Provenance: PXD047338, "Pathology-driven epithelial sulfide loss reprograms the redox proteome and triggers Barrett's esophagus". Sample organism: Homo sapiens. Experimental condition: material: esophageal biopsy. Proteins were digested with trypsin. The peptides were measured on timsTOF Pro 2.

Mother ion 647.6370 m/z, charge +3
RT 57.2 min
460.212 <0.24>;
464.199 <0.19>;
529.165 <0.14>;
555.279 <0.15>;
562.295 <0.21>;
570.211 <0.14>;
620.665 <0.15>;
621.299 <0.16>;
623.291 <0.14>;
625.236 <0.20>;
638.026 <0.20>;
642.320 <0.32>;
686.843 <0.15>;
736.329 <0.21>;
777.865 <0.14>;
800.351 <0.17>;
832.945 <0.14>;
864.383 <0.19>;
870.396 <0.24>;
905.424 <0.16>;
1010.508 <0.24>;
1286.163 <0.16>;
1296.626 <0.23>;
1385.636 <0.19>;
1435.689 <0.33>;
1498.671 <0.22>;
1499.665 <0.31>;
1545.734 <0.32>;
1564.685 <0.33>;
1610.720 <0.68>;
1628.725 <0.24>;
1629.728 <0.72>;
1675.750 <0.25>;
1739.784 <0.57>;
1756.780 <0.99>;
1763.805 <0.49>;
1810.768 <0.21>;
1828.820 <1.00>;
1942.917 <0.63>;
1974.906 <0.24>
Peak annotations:
y7 1010.508
y8++ 562.295
y10 1385.636
y11 1499.665
y12 1628.725
y13 1756.780
y3-H2O 460.212
y11-CH4SO 1435.689
y12-H2O 1610.720
y13-NH3 1739.784
y13-NH3++ 870.396
y14-NH3 1810.768
y14-H2O++ 905.424
Putative peptide: LAQENM(+15.99)DLFKEQW(+15.99)EK
Certainty: very low
Other contenders: n/a
Neutral mass: 1939.889 Da